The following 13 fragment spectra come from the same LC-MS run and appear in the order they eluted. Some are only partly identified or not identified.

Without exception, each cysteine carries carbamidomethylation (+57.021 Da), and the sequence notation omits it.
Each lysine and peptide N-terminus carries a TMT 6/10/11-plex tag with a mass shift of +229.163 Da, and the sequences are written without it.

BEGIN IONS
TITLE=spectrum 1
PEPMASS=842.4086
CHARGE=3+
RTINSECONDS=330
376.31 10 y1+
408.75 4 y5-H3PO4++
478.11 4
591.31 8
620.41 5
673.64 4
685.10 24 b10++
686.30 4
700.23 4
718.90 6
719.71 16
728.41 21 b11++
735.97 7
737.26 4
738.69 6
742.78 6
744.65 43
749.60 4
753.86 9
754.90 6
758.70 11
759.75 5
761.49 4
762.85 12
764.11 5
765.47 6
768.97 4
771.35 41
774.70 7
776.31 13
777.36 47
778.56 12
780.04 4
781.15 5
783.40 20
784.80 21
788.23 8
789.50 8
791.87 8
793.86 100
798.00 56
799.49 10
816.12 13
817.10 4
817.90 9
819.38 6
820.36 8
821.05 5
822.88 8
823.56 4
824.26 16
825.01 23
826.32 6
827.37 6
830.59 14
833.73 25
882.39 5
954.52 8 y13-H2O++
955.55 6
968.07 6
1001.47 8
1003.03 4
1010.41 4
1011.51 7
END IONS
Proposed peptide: ADSPVHM[Oxidation]EQQSRT[Phospho]ELDK
Estimated confidence: 30%
Alternative assignments: ADSPVHM[Oxidation]EQQS[Phospho]RTELDK (15%); ADS[Phospho]PVHM[Oxidation]EQQSRTELDK (10%)
Positional isomers that this scan does not fully resolve.

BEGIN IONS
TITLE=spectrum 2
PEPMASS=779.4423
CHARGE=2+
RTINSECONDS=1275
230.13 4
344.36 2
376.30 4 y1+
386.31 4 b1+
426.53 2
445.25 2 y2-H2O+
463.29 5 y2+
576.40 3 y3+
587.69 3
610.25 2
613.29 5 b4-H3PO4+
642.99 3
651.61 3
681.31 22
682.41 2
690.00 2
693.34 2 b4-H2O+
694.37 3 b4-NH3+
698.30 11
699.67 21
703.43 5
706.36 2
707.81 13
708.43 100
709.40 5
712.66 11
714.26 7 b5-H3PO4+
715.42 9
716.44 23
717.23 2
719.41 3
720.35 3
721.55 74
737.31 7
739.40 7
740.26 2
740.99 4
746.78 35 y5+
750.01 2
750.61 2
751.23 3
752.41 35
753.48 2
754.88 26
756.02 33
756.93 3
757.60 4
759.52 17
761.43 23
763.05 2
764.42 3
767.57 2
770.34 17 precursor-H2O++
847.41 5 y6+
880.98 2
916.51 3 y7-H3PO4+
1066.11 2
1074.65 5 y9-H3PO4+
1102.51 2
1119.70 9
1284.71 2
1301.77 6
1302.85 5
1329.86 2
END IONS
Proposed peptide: RGTS[Phospho]TGIISK
Estimated confidence: 75%
Alternative assignments: RGT[Phospho]STGIISK (10%)
Positional isomers that this scan does not fully resolve.
From protein: Serine/threonine-protein kinase MARK1 (MARK1, Q9P0L2)

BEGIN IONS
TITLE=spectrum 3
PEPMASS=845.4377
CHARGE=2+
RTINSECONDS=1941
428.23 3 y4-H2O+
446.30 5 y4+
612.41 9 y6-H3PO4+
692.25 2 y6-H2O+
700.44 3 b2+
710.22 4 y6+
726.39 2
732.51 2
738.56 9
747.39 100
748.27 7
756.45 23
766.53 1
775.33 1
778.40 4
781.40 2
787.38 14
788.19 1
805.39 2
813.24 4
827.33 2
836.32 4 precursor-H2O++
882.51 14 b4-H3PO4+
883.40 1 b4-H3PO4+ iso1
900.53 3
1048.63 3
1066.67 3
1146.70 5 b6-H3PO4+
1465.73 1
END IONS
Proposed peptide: LKLS[Phospho]PS[Phospho]PSSR
Estimated confidence: 75%
Alternative assignments: LKLS[Phospho]PSPS[Phospho]SR (5%)
Positional isomers that this scan does not fully resolve.

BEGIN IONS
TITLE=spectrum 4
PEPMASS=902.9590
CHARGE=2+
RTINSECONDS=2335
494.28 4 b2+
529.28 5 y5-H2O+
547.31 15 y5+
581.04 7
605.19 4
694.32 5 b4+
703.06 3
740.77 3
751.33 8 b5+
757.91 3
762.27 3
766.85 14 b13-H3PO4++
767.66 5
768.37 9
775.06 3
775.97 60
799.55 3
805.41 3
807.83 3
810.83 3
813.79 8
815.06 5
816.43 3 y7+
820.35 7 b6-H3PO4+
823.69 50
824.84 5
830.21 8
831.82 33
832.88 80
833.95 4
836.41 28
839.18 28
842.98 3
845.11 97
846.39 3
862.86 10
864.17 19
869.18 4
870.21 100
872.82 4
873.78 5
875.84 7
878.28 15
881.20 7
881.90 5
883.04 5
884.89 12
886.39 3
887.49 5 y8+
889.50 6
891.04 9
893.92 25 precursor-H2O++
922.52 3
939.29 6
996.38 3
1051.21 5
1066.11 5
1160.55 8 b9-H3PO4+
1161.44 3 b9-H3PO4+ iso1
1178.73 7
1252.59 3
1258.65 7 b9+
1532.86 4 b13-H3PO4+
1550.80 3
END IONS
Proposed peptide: TYSLGS[Phospho]ALRPSTSR
Estimated confidence: 95%
Calculated monoisotopic mass: 1803.9083 Da
From protein: Vimentin (VIM, P08670)
Residues whose order the peaks leave open: T1-Y2, S3-L4, L8-R9, P10-R14

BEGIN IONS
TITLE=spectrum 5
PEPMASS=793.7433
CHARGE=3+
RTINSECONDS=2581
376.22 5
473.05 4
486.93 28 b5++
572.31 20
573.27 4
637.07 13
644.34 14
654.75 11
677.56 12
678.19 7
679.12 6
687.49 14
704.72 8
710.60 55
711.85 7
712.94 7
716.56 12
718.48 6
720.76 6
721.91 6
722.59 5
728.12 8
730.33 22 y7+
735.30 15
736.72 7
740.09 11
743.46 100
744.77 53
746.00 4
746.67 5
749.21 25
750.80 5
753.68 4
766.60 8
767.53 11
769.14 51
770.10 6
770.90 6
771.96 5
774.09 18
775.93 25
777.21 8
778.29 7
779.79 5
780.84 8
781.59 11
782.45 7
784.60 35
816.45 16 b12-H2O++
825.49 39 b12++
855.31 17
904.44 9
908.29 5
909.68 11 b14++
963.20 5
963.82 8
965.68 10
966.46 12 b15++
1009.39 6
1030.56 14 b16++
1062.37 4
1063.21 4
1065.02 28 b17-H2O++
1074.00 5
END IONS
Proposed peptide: SAVQKPPSTGS[Phospho]APAIESVD
Estimated confidence: 55%
Alternative assignments: SAVQKPPS[Phospho]TGSAPAIESVD (20%); SAVQKPPST[Phospho]GSAPAIESVD (15%)
Positional isomers that this scan does not fully resolve.
From protein: Gamma-taxilin (TXLNG, Q9NUQ3)

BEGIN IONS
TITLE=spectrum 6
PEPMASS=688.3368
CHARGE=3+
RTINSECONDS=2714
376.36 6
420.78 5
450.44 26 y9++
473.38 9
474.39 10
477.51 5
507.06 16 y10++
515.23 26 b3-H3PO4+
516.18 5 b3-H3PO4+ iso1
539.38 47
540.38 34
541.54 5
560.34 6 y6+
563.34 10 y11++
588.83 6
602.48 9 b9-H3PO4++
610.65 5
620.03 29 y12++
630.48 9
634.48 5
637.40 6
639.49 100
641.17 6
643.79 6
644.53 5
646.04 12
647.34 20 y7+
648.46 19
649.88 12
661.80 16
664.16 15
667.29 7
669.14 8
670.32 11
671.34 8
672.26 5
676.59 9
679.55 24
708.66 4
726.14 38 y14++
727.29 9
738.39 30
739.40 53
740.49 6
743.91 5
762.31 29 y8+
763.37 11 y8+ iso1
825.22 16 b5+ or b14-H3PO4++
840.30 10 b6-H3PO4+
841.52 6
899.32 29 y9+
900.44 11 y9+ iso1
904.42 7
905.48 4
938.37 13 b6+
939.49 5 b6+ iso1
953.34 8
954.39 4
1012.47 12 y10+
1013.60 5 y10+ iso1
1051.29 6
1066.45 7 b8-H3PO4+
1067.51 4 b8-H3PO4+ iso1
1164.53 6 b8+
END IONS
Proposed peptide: SES[Phospho]PDLILHDSGVSAAR
Estimated confidence: 90%
Alternative assignments: S[Phospho]ESPDLILHDSGVSAAR (5%)
Positional isomers that this scan does not fully resolve.
Calculated monoisotopic mass: 2061.9935 Da
From protein: Transcription factor Sp9 (SP9, P0CG40)
Residues whose order the peaks leave open: S1-S3, P4-D5, G12-R17

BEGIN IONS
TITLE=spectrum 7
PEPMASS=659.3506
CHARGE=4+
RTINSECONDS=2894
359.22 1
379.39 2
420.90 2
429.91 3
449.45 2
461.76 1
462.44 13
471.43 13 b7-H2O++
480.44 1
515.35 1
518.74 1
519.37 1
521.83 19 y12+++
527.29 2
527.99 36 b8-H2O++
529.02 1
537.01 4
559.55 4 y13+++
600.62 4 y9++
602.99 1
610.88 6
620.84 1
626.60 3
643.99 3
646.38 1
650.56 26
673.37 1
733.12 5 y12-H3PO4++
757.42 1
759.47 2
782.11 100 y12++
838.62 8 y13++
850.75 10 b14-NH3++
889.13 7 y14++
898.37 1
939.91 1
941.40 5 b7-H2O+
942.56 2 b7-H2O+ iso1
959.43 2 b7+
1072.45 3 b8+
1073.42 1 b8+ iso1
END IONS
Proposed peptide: DGLNQTTIPVS[Phospho]PPSTTKPSR
Estimated confidence: 70%
Alternative assignments: DGLNQTTIPVSPPSTT[Phospho]KPSR (5%); DGLNQTTIPVSPPS[Phospho]TTKPSR (5%)
Positional isomers that this scan does not fully resolve.

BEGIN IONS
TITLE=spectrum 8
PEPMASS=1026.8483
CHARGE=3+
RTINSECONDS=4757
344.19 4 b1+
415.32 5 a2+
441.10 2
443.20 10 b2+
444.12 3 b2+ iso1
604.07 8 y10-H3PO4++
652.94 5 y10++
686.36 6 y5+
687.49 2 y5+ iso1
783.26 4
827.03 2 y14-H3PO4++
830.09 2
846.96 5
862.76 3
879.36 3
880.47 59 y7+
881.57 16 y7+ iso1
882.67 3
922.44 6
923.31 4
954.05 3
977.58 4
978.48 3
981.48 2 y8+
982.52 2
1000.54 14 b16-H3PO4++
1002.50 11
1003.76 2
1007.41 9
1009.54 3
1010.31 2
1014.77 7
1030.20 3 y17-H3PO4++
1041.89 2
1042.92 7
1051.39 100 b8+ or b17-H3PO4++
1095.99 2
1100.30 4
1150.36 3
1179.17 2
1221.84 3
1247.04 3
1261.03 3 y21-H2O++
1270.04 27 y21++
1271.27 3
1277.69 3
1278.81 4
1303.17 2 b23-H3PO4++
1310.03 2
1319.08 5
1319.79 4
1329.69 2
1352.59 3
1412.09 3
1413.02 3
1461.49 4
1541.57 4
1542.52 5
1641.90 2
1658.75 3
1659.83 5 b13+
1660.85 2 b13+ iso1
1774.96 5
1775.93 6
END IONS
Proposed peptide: NVPPGLDEYNPFSDS[Phospho]RTPPPGGVK
Estimated confidence: 80%
Alternative assignments: NVPPGLDEYNPFSDSRT[Phospho]PPPGGVK (15%)
Positional isomers that this scan does not fully resolve.
From protein: Secretory carrier-associated membrane protein 1 (SCAMP1, O15126)

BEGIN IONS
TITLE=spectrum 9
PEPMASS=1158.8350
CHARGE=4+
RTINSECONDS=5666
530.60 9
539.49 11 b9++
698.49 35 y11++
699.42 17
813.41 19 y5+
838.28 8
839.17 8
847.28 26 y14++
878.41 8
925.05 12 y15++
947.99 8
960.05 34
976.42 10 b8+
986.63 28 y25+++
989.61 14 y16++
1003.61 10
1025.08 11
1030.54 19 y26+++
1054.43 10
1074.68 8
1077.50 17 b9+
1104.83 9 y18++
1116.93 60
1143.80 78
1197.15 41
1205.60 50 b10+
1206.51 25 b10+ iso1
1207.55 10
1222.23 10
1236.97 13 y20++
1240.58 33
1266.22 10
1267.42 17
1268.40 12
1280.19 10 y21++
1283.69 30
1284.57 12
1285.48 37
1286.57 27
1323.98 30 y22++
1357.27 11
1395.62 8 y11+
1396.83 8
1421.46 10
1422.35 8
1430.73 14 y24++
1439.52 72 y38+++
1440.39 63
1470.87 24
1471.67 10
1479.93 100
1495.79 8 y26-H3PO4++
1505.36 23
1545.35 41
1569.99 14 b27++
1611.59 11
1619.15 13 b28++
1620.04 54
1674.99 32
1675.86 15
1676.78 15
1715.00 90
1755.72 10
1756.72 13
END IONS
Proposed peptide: SSSPTSSLTQPIEMPTLSSS[Phospho]PTEERPTVGPGQQDNPLLK
Estimated confidence: 35%
Alternative assignments: SSS[Phospho]PTSSLTQPIEMPTLSSSPTEERPTVGPGQQDNPLLK (25%); SSSPTSSLTQPIEMPTLSS[Phospho]SPTEERPTVGPGQQDNPLLK (5%); SSSPTSSLTQPIEMPT[Phospho]LSSSPTEERPTVGPGQQDNPLLK (5%)
Positional isomers that this scan does not fully resolve.

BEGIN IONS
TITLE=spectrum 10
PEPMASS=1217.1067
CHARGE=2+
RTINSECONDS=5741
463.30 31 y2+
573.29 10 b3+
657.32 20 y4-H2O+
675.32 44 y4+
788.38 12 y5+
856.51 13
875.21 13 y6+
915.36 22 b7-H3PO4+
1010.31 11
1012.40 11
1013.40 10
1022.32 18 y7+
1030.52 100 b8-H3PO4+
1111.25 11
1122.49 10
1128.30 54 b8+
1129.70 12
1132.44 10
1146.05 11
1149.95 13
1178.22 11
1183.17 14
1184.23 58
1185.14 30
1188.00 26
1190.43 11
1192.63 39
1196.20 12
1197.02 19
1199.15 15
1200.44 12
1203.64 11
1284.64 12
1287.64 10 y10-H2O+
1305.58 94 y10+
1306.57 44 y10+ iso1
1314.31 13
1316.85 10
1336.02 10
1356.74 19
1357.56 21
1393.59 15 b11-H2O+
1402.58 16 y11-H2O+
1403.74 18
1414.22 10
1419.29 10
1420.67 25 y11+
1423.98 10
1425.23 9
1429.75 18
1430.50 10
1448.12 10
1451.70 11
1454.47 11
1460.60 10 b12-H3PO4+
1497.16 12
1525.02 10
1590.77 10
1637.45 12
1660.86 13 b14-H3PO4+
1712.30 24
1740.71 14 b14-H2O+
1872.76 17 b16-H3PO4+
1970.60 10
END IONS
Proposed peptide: IMVGS[Phospho]TDDPSVFSLPDSK
Estimated confidence: 70%
Alternative assignments: IMVGST[Phospho]DDPSVFSLPDSK (20%)
Positional isomers that this scan does not fully resolve.
From protein: 5'-AMP-activated protein kinase subunit beta-2 (PRKAB2, O43741)

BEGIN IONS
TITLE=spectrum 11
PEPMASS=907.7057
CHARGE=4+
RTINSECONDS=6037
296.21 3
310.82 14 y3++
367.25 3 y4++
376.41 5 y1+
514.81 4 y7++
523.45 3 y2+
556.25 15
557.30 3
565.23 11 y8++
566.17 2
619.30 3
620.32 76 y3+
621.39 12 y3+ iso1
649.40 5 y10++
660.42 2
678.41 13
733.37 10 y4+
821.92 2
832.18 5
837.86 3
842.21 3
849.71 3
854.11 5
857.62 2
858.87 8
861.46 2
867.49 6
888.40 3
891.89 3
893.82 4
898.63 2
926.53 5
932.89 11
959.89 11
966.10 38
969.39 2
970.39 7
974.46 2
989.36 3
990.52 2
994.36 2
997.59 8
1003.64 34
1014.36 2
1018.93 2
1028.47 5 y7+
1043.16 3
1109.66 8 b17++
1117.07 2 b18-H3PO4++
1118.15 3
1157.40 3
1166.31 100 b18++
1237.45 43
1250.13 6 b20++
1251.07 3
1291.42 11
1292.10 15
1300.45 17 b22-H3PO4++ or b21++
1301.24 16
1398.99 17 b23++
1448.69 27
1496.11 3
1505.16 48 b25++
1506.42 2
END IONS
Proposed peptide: AQPFGFIDS[Phospho]DTDAEEERIPATPVVIPM[Oxidation]K
Estimated confidence: 60%
Alternative assignments: AQPFGFIDSDT[Phospho]DAEEERIPATPVVIPM[Oxidation]K (30%)
Positional isomers that this scan does not fully resolve.
From protein: Mediator of DNA damage checkpoint protein 1 (MDC1, Q14676)

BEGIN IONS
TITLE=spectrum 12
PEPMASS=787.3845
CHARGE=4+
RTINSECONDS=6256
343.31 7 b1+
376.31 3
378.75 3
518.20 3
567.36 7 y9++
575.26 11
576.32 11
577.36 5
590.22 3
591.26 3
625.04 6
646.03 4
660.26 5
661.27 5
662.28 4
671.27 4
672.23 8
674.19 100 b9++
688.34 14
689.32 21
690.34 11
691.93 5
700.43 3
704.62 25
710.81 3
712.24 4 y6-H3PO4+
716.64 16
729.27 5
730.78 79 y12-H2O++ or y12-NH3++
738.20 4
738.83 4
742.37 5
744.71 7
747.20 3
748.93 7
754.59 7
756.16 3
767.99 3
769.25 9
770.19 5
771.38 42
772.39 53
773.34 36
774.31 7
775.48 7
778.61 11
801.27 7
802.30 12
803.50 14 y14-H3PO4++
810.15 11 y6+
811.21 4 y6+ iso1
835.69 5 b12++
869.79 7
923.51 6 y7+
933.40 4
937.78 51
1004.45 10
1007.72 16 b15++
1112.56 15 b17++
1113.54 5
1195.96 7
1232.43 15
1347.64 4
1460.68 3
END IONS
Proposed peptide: LHYTPPLQS[Phospho]PIIDNDPLLGQS[Phospho]PWR
Estimated confidence: 60%
Alternative assignments: LHY[Phospho]TPPLQSPIIDNDPLLGQS[Phospho]PWR (15%); LHYT[Phospho]PPLQSPIIDNDPLLGQS[Phospho]PWR (10%)
Positional isomers that this scan does not fully resolve.
From protein: Protein lin-9 homolog (LIN9, Q5TKA1)

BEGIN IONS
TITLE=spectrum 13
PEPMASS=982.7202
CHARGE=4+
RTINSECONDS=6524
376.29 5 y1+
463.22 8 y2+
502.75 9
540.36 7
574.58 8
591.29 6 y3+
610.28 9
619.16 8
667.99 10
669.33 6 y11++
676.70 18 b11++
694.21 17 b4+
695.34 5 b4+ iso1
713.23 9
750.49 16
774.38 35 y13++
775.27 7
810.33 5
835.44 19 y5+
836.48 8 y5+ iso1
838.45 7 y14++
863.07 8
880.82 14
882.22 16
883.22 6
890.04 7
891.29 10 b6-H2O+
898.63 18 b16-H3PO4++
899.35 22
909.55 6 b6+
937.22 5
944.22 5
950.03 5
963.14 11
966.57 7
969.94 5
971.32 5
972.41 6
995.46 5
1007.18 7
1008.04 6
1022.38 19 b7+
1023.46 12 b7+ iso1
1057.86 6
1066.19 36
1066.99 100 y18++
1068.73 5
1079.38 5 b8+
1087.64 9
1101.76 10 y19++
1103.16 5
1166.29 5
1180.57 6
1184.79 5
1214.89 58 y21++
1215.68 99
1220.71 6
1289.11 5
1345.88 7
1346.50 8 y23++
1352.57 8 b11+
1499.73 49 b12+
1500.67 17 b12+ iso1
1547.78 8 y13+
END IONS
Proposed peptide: ST[Phospho]PVSQLGSADFPEAPDPFQPLGADSGDPFQSK
Estimated confidence: 70%
Alternative assignments: S[Phospho]TPVSQLGSADFPEAPDPFQPLGADSGDPFQSK (20%); STPVS[Phospho]QLGSADFPEAPDPFQPLGADSGDPFQSK (10%)
Positional isomers that this scan does not fully resolve.
From protein: Epidermal growth factor receptor substrate 15-like 1 (EPS15L1, Q9UBC2)

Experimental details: Sampled organism(s): Homo sapiens. The sample: strain: HEK293T; material: cells; extract: phosphopeptide enrichment (Fe-NTA); fraction: 6. Digestion: trypsin. Spectra were recorded on Orbitrap Fusion Lumos using CID fragmentation. Fragment tolerance: 0.5 m/z.